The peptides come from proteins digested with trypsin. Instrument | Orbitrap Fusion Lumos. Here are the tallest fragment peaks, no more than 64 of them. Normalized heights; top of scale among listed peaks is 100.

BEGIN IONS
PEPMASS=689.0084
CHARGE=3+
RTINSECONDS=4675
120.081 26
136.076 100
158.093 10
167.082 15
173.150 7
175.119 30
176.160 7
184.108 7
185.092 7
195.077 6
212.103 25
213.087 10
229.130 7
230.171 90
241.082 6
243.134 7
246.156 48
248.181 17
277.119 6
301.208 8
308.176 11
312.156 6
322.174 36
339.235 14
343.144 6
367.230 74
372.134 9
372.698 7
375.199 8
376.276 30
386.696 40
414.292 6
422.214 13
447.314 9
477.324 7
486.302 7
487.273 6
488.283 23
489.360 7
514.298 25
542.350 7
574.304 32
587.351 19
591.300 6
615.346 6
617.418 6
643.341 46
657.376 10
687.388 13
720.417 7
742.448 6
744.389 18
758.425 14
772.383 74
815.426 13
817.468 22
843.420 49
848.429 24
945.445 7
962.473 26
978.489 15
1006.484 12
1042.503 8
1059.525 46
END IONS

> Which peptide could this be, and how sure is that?
(tmt)-HFEEAYPNC(cam)TVLEAR
Confidence in the match: 99%

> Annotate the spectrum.
imm. F: 120.081
imm. Y: 136.076
y1-NH3: 158.093
y1: 175.119
int. PN-CO: 184.108
int. PN: 212.103
y2-NH3: 229.130
whole tag: 230.171
int. LE: 243.134
y2: 246.156
int. FE: 277.119
b3(2+): 322.174
a1: 339.235
b1: 367.230
int. PNC(cam): 372.134
y3: 375.199
b4(2+): 386.696
b5(2+): 422.214
a2: 486.302
y4: 488.283
b2: 514.298
y5: 587.351
a3: 615.346
b3: 643.341
a4: 744.389
b4: 772.383
a5: 815.426
b5: 843.420
y7: 848.429
y8-NH3: 945.445
y8: 962.473
a6: 978.489
b6: 1006.484
y9-NH3: 1042.503
y9: 1059.525

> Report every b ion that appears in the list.
b1, b2, b3, b4, b5 and b6.

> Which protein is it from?
Mechanosensitive cation channel TMEM63B (Tmem63b, Q3TWI9), residues 259 to 273.

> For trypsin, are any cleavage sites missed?
The peptide contains none.

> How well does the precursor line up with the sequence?
From the calculated m/z, 689.0052, an error of +4.6 ppm follows.